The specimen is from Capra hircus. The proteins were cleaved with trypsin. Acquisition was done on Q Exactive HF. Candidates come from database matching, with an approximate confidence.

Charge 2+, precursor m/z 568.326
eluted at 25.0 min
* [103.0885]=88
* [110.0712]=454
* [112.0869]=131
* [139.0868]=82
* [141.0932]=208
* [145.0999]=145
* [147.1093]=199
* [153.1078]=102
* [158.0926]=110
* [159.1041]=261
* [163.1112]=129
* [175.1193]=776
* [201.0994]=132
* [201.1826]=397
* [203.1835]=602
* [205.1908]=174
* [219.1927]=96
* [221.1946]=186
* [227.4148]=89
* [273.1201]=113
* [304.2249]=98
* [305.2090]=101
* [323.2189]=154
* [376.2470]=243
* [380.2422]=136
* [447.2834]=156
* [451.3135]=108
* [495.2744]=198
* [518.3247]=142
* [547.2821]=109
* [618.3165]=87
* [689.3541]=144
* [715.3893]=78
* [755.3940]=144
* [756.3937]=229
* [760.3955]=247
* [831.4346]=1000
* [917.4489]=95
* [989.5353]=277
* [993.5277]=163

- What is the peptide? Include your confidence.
  [iTRAQ8plex]-AAAAGSLDR - probable

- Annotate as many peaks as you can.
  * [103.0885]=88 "?"
* [110.0712]=454 "?"
* [112.0869]=131 "Imm-R-NH3"
* [139.0868]=82 "?"
* [141.0932]=208 "?"
* [145.0999]=145 "?"
* [147.1093]=199 "?"
* [153.1078]=102 "?"
* [158.0926]=110 "y_1-NH3"
* [159.1041]=261 "?"
* [163.1112]=129 "?"
* [175.1193]=776 "y_1"
* [201.0994]=132 "?"
* [201.1826]=397 "?"
* [203.1835]=602 "?"
* [205.1908]=174 "?"
* [219.1927]=96 "?"
* [221.1946]=186 "?"
* [227.4148]=89 "?"
* [273.1201]=113 "y_2-NH3"
* [304.2249]=98 "?"
* [305.2090]=101 "intact tag"
* [323.2189]=154 "?"
* [376.2470]=243 "b_1"
* [380.2422]=136 "?"
* [447.2834]=156 "b_2"
* [451.3135]=108 "?"
* [495.2744]=198 "?"
* [518.3247]=142 "b_3"
* [547.2821]=109 "y_5"
* [618.3165]=87 "y_6"
* [689.3541]=144 "y_7"
* [715.3893]=78 "?"
* [755.3940]=144 "?"
* [756.3937]=229 "?"
* [760.3955]=247 "y_8"
* [831.4346]=1000 "?"
* [917.4489]=95 "?"
* [989.5353]=277 "?"
* [993.5277]=163 "?"